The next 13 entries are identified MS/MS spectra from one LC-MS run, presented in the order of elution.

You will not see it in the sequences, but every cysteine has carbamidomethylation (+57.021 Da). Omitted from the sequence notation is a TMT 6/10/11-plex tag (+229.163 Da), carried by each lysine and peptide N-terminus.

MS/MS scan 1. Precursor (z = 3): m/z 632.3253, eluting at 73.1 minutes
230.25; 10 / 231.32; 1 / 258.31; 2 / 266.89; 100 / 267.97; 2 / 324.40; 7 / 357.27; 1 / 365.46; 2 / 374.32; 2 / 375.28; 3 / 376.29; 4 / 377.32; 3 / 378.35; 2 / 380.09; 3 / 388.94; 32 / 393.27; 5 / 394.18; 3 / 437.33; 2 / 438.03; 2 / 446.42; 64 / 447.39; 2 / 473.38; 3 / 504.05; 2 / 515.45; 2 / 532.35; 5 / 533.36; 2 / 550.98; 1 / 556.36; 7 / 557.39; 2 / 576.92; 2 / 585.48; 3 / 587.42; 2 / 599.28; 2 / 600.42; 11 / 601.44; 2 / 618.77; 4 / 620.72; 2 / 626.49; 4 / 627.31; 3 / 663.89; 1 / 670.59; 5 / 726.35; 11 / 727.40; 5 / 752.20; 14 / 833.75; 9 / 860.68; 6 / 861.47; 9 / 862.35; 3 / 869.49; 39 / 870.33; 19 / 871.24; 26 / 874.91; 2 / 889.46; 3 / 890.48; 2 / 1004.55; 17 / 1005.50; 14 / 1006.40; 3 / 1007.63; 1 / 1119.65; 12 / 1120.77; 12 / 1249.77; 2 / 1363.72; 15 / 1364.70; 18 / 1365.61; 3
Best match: YYAVYDDEDKR
Assignment confidence: near certain
Alternative assignments: none
Calculated mass: 1893.9514 Da
Protein match: AP complex subunit sigma (PAPYR_7823, A0ABQ8UED3)
Peak labels:
ion	m/z
y2++	266.89
y5++	446.42
y4++	388.94
b6	1004.55
b9	1363.72
y10++	752.20
b6 isotope	1005.50
b7	1119.65
b4	726.35
y3++	324.40
b2	556.36
b4 isotope	727.40
y2	532.35
b1	393.27
y9++	670.59
b5	889.46
y7++	585.48
y6++	504.05
a3	599.28
y2 isotope	533.36
b2 isotope	557.39

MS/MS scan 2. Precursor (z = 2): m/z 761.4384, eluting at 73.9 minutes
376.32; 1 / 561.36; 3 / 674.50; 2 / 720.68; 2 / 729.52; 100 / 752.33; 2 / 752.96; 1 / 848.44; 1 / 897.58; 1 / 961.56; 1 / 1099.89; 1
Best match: ETQM[Oxidation]ILGQK
Assignment confidence: very likely
Alternative assignments: none
Calculated mass: 1520.8638 Da
Protein match: 40S ribosomal protein S4 (PAPYR_1724, A0ABQ8UVP0)
Peak labels:
ion	m/z
y3	561.36
b6	961.56
y1	376.32
b5	848.44

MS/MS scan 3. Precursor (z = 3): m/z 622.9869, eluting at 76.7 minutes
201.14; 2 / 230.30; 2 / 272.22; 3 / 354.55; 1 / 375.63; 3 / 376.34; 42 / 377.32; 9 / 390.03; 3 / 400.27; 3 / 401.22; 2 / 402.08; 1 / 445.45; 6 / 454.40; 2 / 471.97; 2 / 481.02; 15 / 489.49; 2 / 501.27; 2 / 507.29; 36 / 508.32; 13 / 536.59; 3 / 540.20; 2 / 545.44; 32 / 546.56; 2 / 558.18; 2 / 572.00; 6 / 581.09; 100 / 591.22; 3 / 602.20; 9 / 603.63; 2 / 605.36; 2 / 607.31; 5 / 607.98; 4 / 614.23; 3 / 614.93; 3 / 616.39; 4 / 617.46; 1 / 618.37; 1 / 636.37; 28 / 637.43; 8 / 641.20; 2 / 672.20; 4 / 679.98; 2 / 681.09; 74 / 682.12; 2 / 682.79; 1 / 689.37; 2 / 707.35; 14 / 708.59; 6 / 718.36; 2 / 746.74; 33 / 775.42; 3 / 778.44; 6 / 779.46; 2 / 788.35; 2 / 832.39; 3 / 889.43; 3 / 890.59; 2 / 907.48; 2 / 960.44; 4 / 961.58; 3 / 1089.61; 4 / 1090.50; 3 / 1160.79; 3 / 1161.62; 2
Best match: GLTGCGGGAEAAEMK
Assignment confidence: near certain
Alternative assignments: none
Calculated mass: 1865.9381 Da
Protein match: Uncharacterized protein (PAPYR_310, A0ABQ8UVD8)
Peak labels:
ion	m/z
b11++	581.09
b13++	681.09
y1	376.34
y2	507.29
b14++	746.74
b10++	545.44
y3	636.37
b9++ or y7-H2O++	481.02
y4	707.35
y2 isotope	508.32
y1 isotope	377.32
y3 isotope	637.43
y5	778.44
b12-H2O++	607.31
b10	1089.61
b9	960.44
b12++	616.39
b10 isotope	1090.50
b7	832.39
b9 isotope	961.58
b2	400.27
b6	775.42
b5	718.36
y6++	454.40
y5 isotope	779.46
y6	907.48
b3	501.27

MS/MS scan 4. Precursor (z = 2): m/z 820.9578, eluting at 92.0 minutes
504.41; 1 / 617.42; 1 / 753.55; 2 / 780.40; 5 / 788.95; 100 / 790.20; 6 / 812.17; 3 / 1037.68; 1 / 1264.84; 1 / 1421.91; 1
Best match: M[Oxidation]NLQEYIQK
Assignment confidence: very likely
Alternative assignments: none
Calculated mass: 1639.9009 Da
Protein match: Ubiquitinconjugating enzyme subfamily protein (PAPYR_6789, A0ABQ8UK41)
Peak labels:
ion	m/z
y4	780.40
parent-H2O++	812.17
y6	1037.68
y2	504.41
y3	617.42

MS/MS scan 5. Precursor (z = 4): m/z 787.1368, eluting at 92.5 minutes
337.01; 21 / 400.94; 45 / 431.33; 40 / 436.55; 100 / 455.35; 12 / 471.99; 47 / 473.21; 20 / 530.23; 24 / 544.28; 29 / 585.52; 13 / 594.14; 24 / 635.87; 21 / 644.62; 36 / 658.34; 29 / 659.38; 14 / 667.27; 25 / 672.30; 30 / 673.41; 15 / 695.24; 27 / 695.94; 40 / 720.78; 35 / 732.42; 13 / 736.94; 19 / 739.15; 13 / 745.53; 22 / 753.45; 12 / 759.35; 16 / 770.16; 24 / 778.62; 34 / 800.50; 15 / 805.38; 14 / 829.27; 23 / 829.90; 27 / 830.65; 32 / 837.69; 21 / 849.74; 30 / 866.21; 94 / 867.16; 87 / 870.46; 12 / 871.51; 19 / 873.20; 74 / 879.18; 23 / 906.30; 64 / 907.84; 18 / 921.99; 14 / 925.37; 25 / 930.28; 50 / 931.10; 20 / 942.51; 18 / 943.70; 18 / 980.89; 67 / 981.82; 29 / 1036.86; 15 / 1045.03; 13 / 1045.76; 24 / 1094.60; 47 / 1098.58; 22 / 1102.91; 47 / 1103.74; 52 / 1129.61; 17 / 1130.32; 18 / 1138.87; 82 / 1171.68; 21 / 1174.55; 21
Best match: AATAQQAADETQGNAVGGHADFFGAVGQAR
Assignment confidence: near certain
Alternative assignments: none
Calculated mass: 3144.5176 Da
Protein match: histidine kinase (PAPYR_5602, A0ABQ8UMS0)
Peak labels:
ion	m/z
y18++	866.21
y20++	980.89
y19++	930.28
y22++	1102.91
y4	431.33
b5	672.30
y7	658.34
b4	544.28
y5	530.23
b16++	879.18
y17++	837.69
b7	871.51
b8	942.51
y23+++	759.35
b6	800.50
b5 isotope	673.41
y7 isotope	659.38
y8	805.38
y21++	1045.03
b3-H2O	455.35

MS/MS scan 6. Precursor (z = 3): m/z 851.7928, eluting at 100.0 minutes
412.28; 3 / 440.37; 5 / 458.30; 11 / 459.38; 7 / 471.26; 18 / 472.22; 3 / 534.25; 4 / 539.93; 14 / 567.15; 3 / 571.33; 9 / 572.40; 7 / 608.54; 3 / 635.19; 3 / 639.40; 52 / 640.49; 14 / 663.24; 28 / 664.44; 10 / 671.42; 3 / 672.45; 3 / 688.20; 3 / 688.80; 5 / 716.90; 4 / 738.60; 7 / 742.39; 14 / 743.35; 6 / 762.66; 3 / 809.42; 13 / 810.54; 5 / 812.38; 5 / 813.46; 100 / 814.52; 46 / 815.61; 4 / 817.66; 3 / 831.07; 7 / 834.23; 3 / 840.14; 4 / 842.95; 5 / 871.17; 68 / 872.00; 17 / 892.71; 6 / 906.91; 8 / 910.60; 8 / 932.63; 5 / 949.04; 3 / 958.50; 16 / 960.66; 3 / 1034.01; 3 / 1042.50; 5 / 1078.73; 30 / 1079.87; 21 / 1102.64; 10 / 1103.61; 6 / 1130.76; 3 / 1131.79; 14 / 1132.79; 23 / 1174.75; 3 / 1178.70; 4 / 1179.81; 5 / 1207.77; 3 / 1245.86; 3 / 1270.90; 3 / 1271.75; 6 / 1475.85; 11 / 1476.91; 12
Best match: GAEALAAPPGGGPAEPATGLPAPAQR
Assignment confidence: very likely
Alternative assignments: none
Calculated mass: 2552.3550 Da
Protein match: DmX protein 2 (PAPYR_9463, A0ABQ8UBZ1)
Peak labels:
ion	m/z
b7	813.46
y19++	871.17
y6	639.40
b7 isotope	814.52
y11	1078.73
y11 isotope	1079.87
y4	471.26
b20++	958.50
b6	742.39
y11++	539.93
y6 isotope	640.49
y8	809.42
b15 isotope	1476.91
b15	1475.85
b8 or y9	910.60
b15++	738.60
b6 isotope	743.35
y8 isotope	810.54
b12	1178.70
y15++	716.90
y4 isotope	472.22
b5	671.42
b20-H2O++	949.04
y12	1207.77
y23++	1034.01

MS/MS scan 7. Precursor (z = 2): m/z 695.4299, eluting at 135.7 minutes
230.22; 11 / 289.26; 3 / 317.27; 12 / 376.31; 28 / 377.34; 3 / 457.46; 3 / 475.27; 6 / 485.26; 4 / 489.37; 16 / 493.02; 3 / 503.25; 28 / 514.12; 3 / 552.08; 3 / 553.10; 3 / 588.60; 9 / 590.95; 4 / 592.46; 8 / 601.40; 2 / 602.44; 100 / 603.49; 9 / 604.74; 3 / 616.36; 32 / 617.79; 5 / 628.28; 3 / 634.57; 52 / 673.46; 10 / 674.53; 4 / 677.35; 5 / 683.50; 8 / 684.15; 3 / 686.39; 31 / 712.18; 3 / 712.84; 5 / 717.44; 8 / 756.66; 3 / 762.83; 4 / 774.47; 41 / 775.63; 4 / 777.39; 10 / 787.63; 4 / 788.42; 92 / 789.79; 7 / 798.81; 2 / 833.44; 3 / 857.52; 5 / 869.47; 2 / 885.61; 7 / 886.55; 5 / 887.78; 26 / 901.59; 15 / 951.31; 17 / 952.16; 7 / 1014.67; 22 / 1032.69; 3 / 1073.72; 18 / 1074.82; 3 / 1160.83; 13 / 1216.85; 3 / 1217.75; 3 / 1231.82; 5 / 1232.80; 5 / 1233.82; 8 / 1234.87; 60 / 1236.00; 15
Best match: SWLGDLLK
Assignment confidence: near certain
Alternative assignments: none
Calculated mass: 1388.8433 Da
Protein match: ZZ-type domain-containing protein (PAPYR_6904, A0ABQ8UJT9)
Peak labels:
ion	m/z
y3	602.44
b5	788.42
y5	774.47
b3	616.36
parent-H2O++	686.39
y1	376.31
b2	503.25
y6	887.78
b7	1014.67
y7	1073.72
y2	489.37
b6	901.59
b1	317.27
b4	673.46
y3 isotope	603.49
y4	717.44
a2	475.27
y5 isotope	775.63
b2-H2O	485.26
b4 isotope	674.53
y7 isotope	1074.82
a1	289.26
y1 isotope	377.34

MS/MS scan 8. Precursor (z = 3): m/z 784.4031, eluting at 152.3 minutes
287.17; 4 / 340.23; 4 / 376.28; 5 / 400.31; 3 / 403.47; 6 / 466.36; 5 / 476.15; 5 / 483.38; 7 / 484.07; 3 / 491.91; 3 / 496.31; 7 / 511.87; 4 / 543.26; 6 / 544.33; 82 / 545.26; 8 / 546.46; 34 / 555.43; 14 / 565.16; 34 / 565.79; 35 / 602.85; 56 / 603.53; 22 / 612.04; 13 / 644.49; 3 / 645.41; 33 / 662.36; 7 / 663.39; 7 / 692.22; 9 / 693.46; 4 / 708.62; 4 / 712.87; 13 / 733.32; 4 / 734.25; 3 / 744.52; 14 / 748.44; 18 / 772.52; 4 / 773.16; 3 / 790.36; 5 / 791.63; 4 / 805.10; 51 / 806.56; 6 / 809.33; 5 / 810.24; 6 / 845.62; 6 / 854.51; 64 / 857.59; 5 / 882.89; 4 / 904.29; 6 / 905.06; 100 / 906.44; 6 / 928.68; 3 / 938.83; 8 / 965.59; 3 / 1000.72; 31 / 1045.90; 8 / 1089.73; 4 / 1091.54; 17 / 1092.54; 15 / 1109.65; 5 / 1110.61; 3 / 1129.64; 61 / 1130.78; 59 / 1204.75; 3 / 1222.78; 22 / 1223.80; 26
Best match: ESVFLCGSIPELGAWDVSR
Assignment confidence: near certain
Alternative assignments: none
Calculated mass: 2350.1830 Da
Protein match: 4-alpha-glucanotransferase (PAPYR_1866, A0ABQ8UTR8)
Peak labels:
ion	m/z
y10	1129.64
b9-H2O++	602.85
y10++	565.16
b9	1222.78
b8-H2O	1091.54
b8++	555.43
b9++	612.04
b4	692.22
b17++	1045.90
y5	662.36
b14++	845.62
y7	790.36
y4	476.15
b8	1109.65
y6	733.32
b6	965.59
b8 isotope	1110.61

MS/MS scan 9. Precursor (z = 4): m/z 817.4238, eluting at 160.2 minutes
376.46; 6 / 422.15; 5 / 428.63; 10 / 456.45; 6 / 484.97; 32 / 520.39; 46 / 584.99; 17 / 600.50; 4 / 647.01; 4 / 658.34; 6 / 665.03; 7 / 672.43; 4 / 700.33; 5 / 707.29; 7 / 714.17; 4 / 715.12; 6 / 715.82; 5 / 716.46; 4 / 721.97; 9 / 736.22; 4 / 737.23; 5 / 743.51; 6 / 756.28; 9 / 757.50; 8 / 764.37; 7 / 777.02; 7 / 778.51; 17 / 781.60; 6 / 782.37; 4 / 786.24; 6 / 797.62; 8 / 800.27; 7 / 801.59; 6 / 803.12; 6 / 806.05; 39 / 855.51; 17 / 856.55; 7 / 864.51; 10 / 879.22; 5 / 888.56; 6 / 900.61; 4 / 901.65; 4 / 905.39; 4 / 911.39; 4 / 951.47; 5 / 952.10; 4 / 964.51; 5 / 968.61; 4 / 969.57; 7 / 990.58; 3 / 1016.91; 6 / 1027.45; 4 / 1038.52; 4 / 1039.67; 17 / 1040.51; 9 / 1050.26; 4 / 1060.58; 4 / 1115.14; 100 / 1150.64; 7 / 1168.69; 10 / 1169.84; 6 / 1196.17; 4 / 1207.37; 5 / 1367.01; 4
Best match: LGEAVGVLAPVMPALGAYCPCPVGPGGSAGGR
Assignment confidence: very likely
Alternative assignments: none
Calculated mass: 3265.6613 Da
Protein match: 3'-5' exonuclease domain-containing protein (PAPYR_2681, A0ABQ8UNW7)
Peak labels:
ion	m/z
b9++	520.39
b8++	484.97
b9	1039.67
b7	855.51
y13++	584.99
y13	1168.69
b9 isotope	1040.51
b7 isotope	856.55
y8	658.34
b17++	888.56
y13 isotope	1169.84
b19++	1050.26
b8	968.61
y11	911.39
b4	600.50

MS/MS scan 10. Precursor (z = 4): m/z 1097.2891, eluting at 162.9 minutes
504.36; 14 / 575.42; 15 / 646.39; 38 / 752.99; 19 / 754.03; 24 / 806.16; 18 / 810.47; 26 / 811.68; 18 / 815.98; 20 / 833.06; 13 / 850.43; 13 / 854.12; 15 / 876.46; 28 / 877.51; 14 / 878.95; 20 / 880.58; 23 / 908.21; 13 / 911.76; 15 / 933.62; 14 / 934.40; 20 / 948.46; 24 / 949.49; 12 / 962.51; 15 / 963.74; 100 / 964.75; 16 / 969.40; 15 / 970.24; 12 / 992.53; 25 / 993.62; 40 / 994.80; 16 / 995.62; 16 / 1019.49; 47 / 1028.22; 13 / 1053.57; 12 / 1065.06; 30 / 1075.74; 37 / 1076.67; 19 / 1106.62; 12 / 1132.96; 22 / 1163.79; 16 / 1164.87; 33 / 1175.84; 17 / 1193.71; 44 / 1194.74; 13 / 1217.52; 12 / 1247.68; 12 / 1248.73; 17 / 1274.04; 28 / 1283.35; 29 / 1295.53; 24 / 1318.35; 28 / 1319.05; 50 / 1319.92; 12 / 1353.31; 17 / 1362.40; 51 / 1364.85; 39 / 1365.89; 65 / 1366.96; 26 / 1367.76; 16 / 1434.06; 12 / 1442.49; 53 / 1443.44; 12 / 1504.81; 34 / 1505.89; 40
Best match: HVADPAGAPCATELSACVLLSTLASCPDVSTEMVAADTLR
Assignment confidence: very likely
Alternative assignments: none
Calculated mass: 4385.1214 Da
Protein match: CUB domain-containing protein (PAPYR_7795, A0ABQ8UC56)
Peak labels:
ion	m/z
y11	1193.71
y6	646.39
b19++	1075.74
y14	1504.81
b24++	1318.35
y8	876.46
b14++	810.47
b13++	754.03
b8	948.46
y14++	752.99
y22++ or b21++	1175.84
b17++	969.40
y5	575.42
b15++	854.12
y4	504.36
y15++	833.06
y11 isotope	1194.74
y10	1106.62
b8 isotope	949.49

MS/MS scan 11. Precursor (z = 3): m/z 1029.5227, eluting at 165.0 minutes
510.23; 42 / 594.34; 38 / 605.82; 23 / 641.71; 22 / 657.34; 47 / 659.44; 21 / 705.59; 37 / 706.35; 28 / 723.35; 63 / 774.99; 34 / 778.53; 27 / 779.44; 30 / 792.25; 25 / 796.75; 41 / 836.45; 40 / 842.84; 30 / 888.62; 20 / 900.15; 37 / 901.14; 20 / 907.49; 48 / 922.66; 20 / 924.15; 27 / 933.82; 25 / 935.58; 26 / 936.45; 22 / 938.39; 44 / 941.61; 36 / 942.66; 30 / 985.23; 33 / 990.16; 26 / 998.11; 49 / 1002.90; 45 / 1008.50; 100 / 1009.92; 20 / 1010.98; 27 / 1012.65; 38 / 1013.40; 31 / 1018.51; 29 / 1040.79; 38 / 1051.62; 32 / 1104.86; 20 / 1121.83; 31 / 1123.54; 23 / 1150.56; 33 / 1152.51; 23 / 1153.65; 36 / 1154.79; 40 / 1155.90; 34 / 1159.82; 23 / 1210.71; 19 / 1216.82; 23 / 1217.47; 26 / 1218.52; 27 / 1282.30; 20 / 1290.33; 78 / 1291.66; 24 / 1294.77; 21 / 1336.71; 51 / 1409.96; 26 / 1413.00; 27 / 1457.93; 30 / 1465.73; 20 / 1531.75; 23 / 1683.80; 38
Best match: NAVVDGGVVLGAGAFELACSEALM[Oxidation]TYAR
Assignment confidence: very likely
Alternative assignments: none
Calculated mass: 3085.5415 Da
Protein match: T-complex protein 1 subunit zeta 2 (PAPYR_10494, A0ABQ8U8P9)
Peak labels:
ion	m/z
y26++	1336.71
y5	657.34
y4	510.23
b9	1040.79
b14++	705.59
b17++	900.15
b10	1153.65
b8	941.61
y10	1217.47
b18++	935.58
b14	1409.96
b21++ or y21++	1123.54
b11	1210.71

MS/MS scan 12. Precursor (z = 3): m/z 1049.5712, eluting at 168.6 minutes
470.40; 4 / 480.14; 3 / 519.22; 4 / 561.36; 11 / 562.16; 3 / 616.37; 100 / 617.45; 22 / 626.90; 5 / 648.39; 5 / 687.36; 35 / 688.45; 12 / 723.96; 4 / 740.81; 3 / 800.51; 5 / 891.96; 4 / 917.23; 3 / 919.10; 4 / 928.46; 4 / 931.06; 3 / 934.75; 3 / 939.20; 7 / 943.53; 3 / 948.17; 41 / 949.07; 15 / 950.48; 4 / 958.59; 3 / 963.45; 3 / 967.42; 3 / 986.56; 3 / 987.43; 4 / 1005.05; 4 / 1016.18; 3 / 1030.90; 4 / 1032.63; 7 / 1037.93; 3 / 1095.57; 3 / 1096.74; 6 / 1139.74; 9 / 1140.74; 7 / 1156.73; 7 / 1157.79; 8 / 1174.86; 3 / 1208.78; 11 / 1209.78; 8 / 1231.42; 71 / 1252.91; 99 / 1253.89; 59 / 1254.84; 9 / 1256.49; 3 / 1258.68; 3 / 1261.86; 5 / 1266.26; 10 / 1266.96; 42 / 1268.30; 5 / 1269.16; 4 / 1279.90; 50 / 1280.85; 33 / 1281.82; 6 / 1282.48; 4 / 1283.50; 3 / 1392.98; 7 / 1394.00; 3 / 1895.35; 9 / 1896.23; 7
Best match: SFLAQLSYLPPTTQTIVEQLAPSEQR
Assignment confidence: very likely
Alternative assignments: none
Calculated mass: 3145.6862 Da
Protein match: HECT E3 ubiquitin ligase (PAPYR_1323, A0ABQ8UTH5)
Peak labels:
ion	m/z
y5	616.37
b9	1252.91
b9 isotope	1253.89
y17++	948.17
y6	687.36
y5 isotope	617.45
y6 isotope	688.45
b21++	1266.26
b8	1139.74
y17	1895.35
b8 isotope	1140.74
y10	1156.73
y17 isotope	1896.23
b4	648.39
y8	928.46
y4	519.22
b7-H2O	958.59

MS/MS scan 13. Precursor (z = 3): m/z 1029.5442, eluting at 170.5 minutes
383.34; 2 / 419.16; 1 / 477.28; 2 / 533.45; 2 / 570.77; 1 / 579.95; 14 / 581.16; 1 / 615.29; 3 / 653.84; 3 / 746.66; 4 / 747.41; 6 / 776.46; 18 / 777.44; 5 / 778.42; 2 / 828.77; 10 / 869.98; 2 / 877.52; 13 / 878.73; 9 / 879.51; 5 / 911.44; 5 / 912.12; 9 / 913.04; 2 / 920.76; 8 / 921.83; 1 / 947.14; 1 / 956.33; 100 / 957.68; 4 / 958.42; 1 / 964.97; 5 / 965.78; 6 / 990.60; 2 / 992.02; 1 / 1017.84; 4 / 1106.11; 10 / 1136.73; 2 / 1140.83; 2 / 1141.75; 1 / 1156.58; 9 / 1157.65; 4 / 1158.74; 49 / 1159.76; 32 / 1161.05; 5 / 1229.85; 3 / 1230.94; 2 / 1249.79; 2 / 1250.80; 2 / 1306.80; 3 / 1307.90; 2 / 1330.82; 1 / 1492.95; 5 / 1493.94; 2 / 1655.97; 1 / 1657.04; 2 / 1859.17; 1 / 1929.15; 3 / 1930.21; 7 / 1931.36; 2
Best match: GVFPDYDILGWYTTAPALTPSDTK
Assignment confidence: near certain
Alternative assignments: none
Calculated mass: 3085.6054 Da
Protein match: COP9 signalosome complex subunit 6 (PAPYR_9904, A0ABQ8U741)
Peak labels:
ion	m/z
b15-H2O++	956.33
y9	1158.74
y9 isotope	1159.76
y5	776.46
y9++	579.95
y6	877.52
b12++	828.77
b19++	1156.58
b14-H2O++	920.76
y5 isotope	777.44
b15++	964.97
b11	1492.95
b10	1306.80
b15	1929.15
y10++	615.29
y10	1229.85
b9	1249.79
b10 isotope	1307.90
y7	990.60
b11 isotope	1493.94
y9-H2O	1140.83
y2	477.28
y10 isotope	1230.94
b8	1136.73
b3	533.45
b9 isotope	1250.80
y9-H2O isotope	1141.75
b12	1655.97
y11	1330.82

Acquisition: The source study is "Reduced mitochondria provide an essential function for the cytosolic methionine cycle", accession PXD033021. Derived from Paratrimastix pyriformis. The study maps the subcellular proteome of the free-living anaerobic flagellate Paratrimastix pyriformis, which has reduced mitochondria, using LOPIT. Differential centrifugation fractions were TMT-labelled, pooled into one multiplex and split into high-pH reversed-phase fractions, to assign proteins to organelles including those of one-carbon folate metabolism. The sample: material: cells; tmt channels: differential centrifugation subcellular fractions (LOPIT). The proteins had been digested by trypsin. Which instrument and fragmentation? Orbitrap Fusion and CID. Fragment tolerance: 0.5 m/z.